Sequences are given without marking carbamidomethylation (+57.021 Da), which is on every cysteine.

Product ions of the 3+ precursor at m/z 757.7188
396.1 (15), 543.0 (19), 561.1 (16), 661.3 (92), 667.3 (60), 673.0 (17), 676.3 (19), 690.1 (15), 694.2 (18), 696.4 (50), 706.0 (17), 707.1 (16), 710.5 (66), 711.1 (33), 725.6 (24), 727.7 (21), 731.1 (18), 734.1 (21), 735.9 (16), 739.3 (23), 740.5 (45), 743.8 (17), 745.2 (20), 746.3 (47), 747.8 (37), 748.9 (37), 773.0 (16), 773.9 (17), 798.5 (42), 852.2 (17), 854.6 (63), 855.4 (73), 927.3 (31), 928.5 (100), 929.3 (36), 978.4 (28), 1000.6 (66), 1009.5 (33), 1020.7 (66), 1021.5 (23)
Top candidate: unknown

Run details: The proteins were cleaved with trypsin. Precursors were fragmented using CID. MS2 resolution: low (0.5 m/z tolerance).